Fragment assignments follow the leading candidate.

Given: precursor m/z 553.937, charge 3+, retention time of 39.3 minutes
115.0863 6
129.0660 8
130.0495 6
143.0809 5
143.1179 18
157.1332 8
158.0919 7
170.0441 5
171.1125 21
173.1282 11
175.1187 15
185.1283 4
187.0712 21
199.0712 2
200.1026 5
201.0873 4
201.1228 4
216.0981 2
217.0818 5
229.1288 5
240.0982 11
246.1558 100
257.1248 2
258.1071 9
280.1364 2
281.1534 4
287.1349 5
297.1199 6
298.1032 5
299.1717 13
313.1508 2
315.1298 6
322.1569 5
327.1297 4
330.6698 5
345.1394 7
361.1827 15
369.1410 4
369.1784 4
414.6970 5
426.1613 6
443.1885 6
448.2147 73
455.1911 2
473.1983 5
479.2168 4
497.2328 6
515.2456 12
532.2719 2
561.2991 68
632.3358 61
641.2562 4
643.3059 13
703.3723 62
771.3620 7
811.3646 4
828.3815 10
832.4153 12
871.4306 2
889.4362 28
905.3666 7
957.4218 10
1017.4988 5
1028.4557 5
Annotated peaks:
175.1187 y1
246.1558 y2
361.1827 y3
448.2147 y4
561.2991 y5
281.1534 y5^2
632.3358 y6
703.3723 y7
832.4153 y8
889.4362 y9
1017.4988 y10
171.1125 b2
299.1717 b3
515.2456 b5
643.3059 b6
771.3620 b7
828.3815 b8
957.4218 b9
1028.4557 b10
158.0919 y1-NH3
229.1288 y2-NH3
216.0981 y4-NH3^2
871.4306 y9-H2O
369.1784 b4-NH3
497.2328 b5-H2O
811.3646 b8-NH3
143.1179 a2
115.0863 int(AA-CO)
143.0809 int(AA)
157.1332 int(AL-CO)
173.1282 int(LS-CO)
185.1283 int(AL)
187.0712 int(GE)
199.0712 int(SE-H2O)
200.1026 int(AQ)
201.0873 int(EA)
201.1228 int(LS)
217.0818 int(SE)
240.0982 int(EQ-H2O)
257.1248 int(QQ)
258.1071 int(EQ)
287.1349 int(AQS)
297.1199 int(QGE-H2O)
315.1298 int(QGE)
327.1297 int(QSE-H2O)
345.1394 int(QSE)
443.1885 int(EQQG)
473.1983 int(QSEQ)
Peptide call: VAQSEQQGEAALSDAR, 0.99
Chemical formula: C66H110N22O28; Explained intensity: 91%; Specificity: one end was not made by the enzyme; Order not shown by the fragments: V1-A2, S4-E5

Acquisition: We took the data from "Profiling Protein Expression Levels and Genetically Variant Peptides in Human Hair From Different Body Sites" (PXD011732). The specimen is from Homo sapiens. Proteolytic enzyme: trypsin. Fragmentation by HCD; spectra measured on Q Exactive.